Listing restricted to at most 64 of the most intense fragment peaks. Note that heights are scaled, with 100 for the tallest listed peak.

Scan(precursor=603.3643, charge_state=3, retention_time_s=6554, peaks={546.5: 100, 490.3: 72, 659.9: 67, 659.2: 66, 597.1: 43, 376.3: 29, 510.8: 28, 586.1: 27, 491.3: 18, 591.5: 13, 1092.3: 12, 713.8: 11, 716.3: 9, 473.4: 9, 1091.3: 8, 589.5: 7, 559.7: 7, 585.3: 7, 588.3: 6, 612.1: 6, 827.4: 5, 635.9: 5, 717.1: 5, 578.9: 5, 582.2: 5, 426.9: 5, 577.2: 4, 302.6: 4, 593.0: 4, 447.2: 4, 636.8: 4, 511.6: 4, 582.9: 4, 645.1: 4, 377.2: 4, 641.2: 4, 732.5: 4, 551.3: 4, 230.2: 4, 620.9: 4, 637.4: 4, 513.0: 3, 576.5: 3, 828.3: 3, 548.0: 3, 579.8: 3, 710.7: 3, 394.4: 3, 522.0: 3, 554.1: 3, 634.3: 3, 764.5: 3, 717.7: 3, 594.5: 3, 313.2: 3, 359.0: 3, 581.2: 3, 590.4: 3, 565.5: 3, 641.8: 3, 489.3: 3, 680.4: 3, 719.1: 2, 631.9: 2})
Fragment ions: y1 +K(+229.16) at 376.3, y2 +L at 489.3, y4 +QV at 716.3, y6++ +R(+0.98)M(+15.99) at 510.8, y7 +A at 1091.3, b7++ at 473.4, b8 +M(+15.99) at 1092.3, b10++ +QV at 659.9, y7++ or b8++ at 546.5, y1 M+1 at 377.2
Best candidate: (+229.16)-SVVTTAR(+0.98)M(+15.99)QVLK(+229.16) (confidence 30%); else (+229.16)-SVVTTARM(+15.99)Q(+0.98)VLK(+229.16) (confidence 20%); else anything else (confidence 50%)
These differ only in where the modification sits.
Observed mass: 1807.071 Da

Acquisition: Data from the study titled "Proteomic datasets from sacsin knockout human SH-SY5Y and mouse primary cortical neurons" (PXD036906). The sample was prepared from Mus musculus. Proteins were proteolysed with trypsin. Which fragmentation method? CID. Low-resolution MS/MS; allow 0.5 m/z on fragment masses.